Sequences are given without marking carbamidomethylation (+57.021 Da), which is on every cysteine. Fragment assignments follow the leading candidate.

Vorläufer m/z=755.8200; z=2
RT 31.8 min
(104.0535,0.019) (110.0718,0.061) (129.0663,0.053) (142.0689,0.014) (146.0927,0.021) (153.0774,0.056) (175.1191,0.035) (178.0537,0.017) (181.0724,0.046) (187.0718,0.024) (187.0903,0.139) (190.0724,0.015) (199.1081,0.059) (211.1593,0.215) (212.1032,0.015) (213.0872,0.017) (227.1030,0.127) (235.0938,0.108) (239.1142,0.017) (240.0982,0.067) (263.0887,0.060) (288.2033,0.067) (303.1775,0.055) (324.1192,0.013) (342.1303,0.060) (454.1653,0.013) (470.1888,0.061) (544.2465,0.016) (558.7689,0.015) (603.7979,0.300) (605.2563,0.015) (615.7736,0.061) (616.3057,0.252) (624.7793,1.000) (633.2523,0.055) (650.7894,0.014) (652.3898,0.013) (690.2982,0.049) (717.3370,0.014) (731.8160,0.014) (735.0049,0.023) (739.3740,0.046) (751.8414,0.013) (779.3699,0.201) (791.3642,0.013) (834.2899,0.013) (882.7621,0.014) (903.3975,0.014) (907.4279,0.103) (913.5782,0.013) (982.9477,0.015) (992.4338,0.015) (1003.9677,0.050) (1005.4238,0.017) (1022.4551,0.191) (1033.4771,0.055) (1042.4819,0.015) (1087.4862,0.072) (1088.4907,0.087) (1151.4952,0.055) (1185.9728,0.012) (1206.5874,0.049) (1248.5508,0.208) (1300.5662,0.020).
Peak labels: Imm-M at 104.05, y1 at 175.12, int(PE-CO) at 199.11, int(PE) at 227.10, a2 at 235.09, b2 at 263.09, y2 at 303.18, b3-H2O at 342.13, int(PEN(deam)Q) at 470.19, y10-H2O++ at 615.77, y5 at 616.31, y10++ at 624.78, int(PEN(deam)QY) at 633.25, y11++ at 690.30, y6 at 779.37, y7 at 907.43, y8-NH3 at 1005.42, y8 at 1022.46, y9 at 1151.50, y10 at 1248.55
ID: MMPEN(deam)QYPSEQR, probability 0.95
Chemical formula: C62H95N17O23S2; Intensity explained: 61%; From protein: ETS translocation variant 5 (ETV5, P41161); Protein positions: 206-217; Species: Homo sapiens; Measured neutral mass: 1509.625 Da; Stretches of unproven order: P8-E10

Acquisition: Taxonomy: Homo sapiens. U2OS cells expressing lysine-deficient tagged SUMO; SUMO conjugates purified, digested, SUMO-modified peptides enriched and analysed unfractionated and in fractions by nanoLC-MS/MS on a Q Exactive HF. Conditions of this sample: strain: U2OS; material: cells; method: Q Exactive HF; fraction: F1. Peptides were generated by digestion with trypsin. The experiment used HCD for fragmentation.